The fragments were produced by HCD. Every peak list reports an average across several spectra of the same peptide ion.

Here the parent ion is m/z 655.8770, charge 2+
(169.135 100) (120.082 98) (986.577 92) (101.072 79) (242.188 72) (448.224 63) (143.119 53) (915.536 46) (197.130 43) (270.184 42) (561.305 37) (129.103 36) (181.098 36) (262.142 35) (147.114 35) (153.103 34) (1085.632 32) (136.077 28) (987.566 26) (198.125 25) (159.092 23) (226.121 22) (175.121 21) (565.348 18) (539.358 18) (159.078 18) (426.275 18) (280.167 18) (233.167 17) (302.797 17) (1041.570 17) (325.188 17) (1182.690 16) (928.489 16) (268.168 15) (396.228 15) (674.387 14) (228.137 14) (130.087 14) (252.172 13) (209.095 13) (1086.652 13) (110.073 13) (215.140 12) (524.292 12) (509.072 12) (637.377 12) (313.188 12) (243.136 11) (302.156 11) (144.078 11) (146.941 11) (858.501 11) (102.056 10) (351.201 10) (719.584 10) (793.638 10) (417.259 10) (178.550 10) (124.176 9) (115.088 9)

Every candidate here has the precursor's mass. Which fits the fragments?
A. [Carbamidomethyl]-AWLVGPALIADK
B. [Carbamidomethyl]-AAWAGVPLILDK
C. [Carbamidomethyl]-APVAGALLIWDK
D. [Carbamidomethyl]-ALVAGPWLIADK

Candidate C: [Carbamidomethyl]-APVAGALLIWDK.

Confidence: 99%
Peak labels: 986.577: y9, 101.072: a1, 448.224: y3, 915.536: y8, 561.305: y4, 129.103: y1-18, 262.142: y2, 147.114: y1, 1085.632: y10, 987.566: y9 M+1, 198.125: a2, 159.092: W immonium, 226.121: b2, 325.188: b3, 1182.690: y11, 268.168: int PVA, 396.228: b4, 674.387: y5, 228.137: int VAG, 130.087: y1-17, 1086.652: y10 M+1, 524.292: b6, 637.377: b7, 313.188: int AGAL, 858.501: y7